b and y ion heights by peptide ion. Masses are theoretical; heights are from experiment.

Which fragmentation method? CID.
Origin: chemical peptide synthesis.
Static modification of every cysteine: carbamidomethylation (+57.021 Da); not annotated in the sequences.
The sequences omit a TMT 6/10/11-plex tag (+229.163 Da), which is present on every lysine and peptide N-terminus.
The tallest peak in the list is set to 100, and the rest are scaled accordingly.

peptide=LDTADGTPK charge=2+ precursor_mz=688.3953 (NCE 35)
316.202:1% [y4^2]
343.254:9% [b1]
376.276:8% [y1]
458.281:46% [b2]
459.758:9% [y7^2]
473.328:61% [y2]
559.329:9% [b3]
574.376:3% [y3]
630.366:11% [b4]
631.398:85% [y4]
745.393:100% [b5]
746.425:42% [y5]
802.414:6% [b6]
817.462:7% [y6]
903.462:21% [b7]
918.509:28% [y7]
1000.515:1% [b8]
1033.536:11% [y8]

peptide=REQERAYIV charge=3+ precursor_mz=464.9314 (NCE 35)
193.639:6% [b1^2]
231.170:5% [y2]
258.161:9% [b2^2]
322.190:5% [b3^2]
386.711:23% [b4^2]
394.234:100% [y3]
500.280:3% [b6^2]
515.314:2% [b2]
581.812:41% [b7^2]
621.372:11% [y5]
638.354:33% [b8^2]
750.414:2% [y6]
772.415:2% [b4]
878.473:5% [y7]

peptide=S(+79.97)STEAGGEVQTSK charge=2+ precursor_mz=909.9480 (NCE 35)
376.276:27% [y1]
397.169:25% [b1]
460.766:1% [y6^2]
463.308:33% [y2]
484.201:3% [b2]
489.277:2% [y7^2]
564.355:43% [y3]
585.248:3% [b3]
617.827:8% [y10^2]
668.351:2% [y11^2]
692.414:58% [y4]
711.867:1% [y12^2]
714.291:27% [b4]
785.328:34% [b5]
791.482:65% [y5]
842.349:97% [b6]
899.371:2% [b7]
920.525:14% [y6]
977.547:37% [y7]
1028.413:33% [b8]
1034.568:82% [y8]
1105.605:100% [y9]
1127.482:26% [b9]
1234.648:24% [y10]
1255.541:21% [b10]
1335.695:12% [y11]
1356.588:1% [b11]
1422.727:44% [y12]
1443.620:4% [b12]

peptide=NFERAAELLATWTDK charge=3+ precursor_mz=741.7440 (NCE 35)
344.213:5% [b1]
376.276:70% [y1]
388.716:6% [b4^2]
389.718:2% [y4^2]
424.235:2% [b5^2]
459.753:4% [b6^2]
491.303:30% [y2]
524.275:34% [b7^2]
580.817:30% [b8^2]
592.350:76% [y3]
620.324:10% [b3]
637.359:82% [b9^2]
653.366:1% [y9^2]
672.877:100% [b10^2]
688.885:1% [y10^2]
723.401:72% [b11^2]
724.403:18% [y11^2]
776.425:2% [b4]
778.430:46% [y4]
802.454:26% [y12^2]
816.441:26% [b12^2]
866.975:31% [y13^2]
879.477:41% [y5]
918.500:2% [b6]
924.478:87% [b14^2]
940.509:7% [y14^2]
950.514:26% [y6]
1047.542:8% [b7]
1063.599:7% [y7]
1160.626:9% [b8]
1176.683:6% [y8]
1273.710:9% [b9]
1344.747:10% [b10]
1445.795:5% [b11]
1447.799:2% [y11]